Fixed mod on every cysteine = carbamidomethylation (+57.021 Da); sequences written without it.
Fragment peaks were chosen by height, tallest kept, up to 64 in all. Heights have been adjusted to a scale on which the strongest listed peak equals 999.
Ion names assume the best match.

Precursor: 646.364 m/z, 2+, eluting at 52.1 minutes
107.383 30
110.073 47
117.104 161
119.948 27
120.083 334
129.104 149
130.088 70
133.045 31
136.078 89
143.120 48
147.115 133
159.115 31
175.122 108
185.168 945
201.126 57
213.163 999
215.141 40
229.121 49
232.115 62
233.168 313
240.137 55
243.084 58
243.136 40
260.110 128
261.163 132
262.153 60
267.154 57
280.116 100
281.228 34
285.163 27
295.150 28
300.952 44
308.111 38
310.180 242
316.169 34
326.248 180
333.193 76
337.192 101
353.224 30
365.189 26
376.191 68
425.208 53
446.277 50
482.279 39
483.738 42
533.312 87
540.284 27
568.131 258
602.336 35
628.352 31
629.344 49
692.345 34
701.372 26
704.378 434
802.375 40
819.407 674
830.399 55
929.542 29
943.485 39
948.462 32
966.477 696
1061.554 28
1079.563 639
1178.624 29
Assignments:
y1 +R: 175.122
y2 +S: 262.153
y3 +A: 333.193
y4 +L: 446.277
y5 +S: 533.312
y7 +GN: 704.378
y8 +D: 819.407
y9 +F: 966.477
y9^2+: 483.738
y10 +L: 1079.563
y10^2+: 540.284
y11 +V: 1178.624
b2 +LV: 213.163
b3 +L: 326.248
y3-NH3: 316.169
y6-H2O: 629.344
y8-NH3: 802.375
y9-H2O: 948.462
y10-H2O: 1061.554
a2: 185.168
int(SL): 201.126
int(LF-CO): 233.168
int(LF): 261.163
int(LFD): 376.191
immonium F: 120.083
Proposed peptide: LVLFDGNSLASR 0.99
PTMs: none
Elemental formula: C57H94N16O18
Intensity explained: 70%
Cleavages seen: 10 of 11
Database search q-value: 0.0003
Taxon: Brochothrix thermosphacta
Neutral mass: 1290.713 Da

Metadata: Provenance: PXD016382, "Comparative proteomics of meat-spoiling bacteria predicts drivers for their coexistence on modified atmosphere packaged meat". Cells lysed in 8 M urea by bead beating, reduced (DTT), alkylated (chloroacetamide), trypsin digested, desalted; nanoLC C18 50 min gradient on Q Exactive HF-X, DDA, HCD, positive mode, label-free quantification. Conditions of this sample: material: bacterial cells; medium: meat simulation medium; time: exponential growth phase. For digestion, trypsin was used. Fragmentation: HCD; instrument: Q Exactive HF-X.